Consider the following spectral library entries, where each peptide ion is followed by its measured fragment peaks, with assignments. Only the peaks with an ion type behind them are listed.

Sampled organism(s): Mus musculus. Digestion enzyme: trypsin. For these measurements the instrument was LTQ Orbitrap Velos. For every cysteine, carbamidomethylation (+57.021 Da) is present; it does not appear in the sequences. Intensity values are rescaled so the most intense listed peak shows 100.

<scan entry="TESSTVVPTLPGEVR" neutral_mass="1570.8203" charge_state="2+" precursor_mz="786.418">
<mass_to_charge>175.119 201.124 203.102 231.097 274.187 318.129 383.192 488.197 540.279 557.304 587.271 670.393 771.432 868.486 967.558 1066.625</mass_to_charge>
<ab>22 12 14 23 16 10 7 6 16 18 5 6 4 100 36 11</ab>
<label>"y1" "int. TV" "a2" "b2" "y2" "b3" "int. PGEV" "b5-H2O" "y5-NH3" "y5" "b6-H2O" "y6" "y7" "y8" "y9" "y10"</label>
</scan>
Confidence in the match: firm

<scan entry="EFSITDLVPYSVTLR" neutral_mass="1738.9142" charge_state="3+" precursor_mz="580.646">
<mass_to_charge>120.081 136.075 158.091 169.135 173.129 175.119 187.143 197.128 201.125 215.139 229.116 233.128 249.122 259.108 261.123 271.176 284.158 302.173 346.142 364.147 372.224 389.249 409.235 418.232 459.218 488.319 560.270 575.352 675.295 693.308 738.413 817.455 835.466</mass_to_charge>
<ab>22 19 7 10 14 28 5 11 17 14 7 38 12 8 11 6 7 5 14 6 11 7 4 12 14 10 5 58 7 5 44 7 100</ab>
<label>"immonium F" "immonium Y" "y1-NH3" "int. VP-CO" "int. SI-CO" "y1" "int. IT-CO" "int. VP" "int. SI" "int. IT" "int. DL" "int. PY-CO" "a2" "b2-H2O" "int. PY" "y2-NH3" "int. SIT-H2O" "int. SIT" "b3-H2O" "b3" "y3-NH3" "y3" "y7-H2O^2" "y7^2" "b4-H2O" "y4" "b5-H2O" "y5" "b6-H2O" "b6" "y6" "y7-H2O" "y7"</label>
</scan>
Confidence in the match: firm

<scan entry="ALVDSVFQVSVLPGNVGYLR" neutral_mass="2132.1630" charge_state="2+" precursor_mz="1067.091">
<mass_to_charge>157.133 187.107 269.123 276.134 288.203 302.134 368.192 375.201 399.224 468.244 486.256 508.291 567.314 585.318 588.280 607.348 858.452 875.470 971.515 988.555 1087.620 1174.661 1273.719 1384.753 1401.804 1548.823</mass_to_charge>
<ab>14 5 10 16 5 12 7 7 10 17 13 13 11 8 6 6 14 100 7 45 18 69 34 7 17 36</ab>
<label>"a2" "int. SV" "int. PGN" "int. FQ" "y2" "int. VDS" "int. PGNV" "int. VFQ" "b4" "b5-H2O" "b5" "y4" "b6-H2O" "b6" "int. PGNVGY" "y5" "y8-NH3" "y8" "y9-NH3" "y9" "y10" "y11" "y12" "y13-NH3" "y13" "y14"</label>
</scan>
Confidence in the match: firm